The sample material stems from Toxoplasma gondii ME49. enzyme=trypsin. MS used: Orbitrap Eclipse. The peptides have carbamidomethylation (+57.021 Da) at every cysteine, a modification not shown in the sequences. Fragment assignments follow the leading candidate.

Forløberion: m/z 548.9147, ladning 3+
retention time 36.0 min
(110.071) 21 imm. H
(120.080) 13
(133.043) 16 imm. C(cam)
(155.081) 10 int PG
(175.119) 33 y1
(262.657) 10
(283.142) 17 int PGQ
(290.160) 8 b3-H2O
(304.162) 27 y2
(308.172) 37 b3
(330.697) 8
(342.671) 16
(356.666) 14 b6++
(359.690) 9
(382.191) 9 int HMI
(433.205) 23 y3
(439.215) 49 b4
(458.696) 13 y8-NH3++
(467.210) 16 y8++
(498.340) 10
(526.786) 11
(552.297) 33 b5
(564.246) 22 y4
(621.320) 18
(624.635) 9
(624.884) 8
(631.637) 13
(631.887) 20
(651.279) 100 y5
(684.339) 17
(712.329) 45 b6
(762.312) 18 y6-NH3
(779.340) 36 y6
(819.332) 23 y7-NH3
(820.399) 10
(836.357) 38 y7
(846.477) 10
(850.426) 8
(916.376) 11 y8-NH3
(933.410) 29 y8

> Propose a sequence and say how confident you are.
AVHMICPGQSMEER (0.99)

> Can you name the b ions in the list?
b3, b4, b5 and b6.

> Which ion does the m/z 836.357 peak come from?
The annotation at m/z 836.357 is y7, which stands for the last 7 residues (GQSMEER), charge 1+.

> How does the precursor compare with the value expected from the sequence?
By calculation the m/z is 548.9145, which means an error of +0.3 ppm.